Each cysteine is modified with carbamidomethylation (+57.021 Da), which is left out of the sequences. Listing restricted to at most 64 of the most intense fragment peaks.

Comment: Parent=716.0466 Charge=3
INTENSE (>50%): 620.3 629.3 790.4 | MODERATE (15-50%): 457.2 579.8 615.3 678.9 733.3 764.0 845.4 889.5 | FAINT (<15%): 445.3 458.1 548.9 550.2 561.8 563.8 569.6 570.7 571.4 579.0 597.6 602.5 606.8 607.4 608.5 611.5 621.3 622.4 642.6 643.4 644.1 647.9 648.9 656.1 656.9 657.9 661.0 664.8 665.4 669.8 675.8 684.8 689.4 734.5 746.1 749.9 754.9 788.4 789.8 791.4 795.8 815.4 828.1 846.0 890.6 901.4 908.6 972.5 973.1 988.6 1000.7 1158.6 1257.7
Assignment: TTQDADRIEQVVGLYPNVK, probability 0.99
Elemental formula: C93H152N26O32 | Precursor error: +5.3 ppm | Share of listed intensity explained: 77% | Bond coverage: 10 of 18 | Protein: Protein transporter, outer bacterial membrane secretin (Secretin) family (MXAN_3106, Q1D7R4) | Position in protein: 134-152
Fragment annotation: 457.2 y4; 620.3 y5; 733.3 y6; 790.4 y7; 889.5 y8; 988.6 y9; 908.6 y16 2+; 972.5 y17 2+; 901.4 b8; 1158.6 b10; 579.8 b10 2+; 1257.7 b11; 629.3 b11 2+; 678.9 b12 2+; 764.0 b14 2+; 845.4 b15 2+; 1000.7 b18 2+; 669.8 b12-H2O 2+; 615.3 b6-NH3 or y11-NH3 2+; 458.1 y4 iso1; 621.3 y5 iso1; 734.5 y6 iso1; 791.4 y7 iso1; 890.6 y8 iso1

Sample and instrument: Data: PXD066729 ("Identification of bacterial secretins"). Sample details: organism: Myxococcus xanthus; strain: DK1622; material: cell envelope. The sample was digested using trypsin. Which instrument and fragmentation? LTQ Orbitrap Elite and CID. The fragment scans are low resolution (about ±0.5 m/z).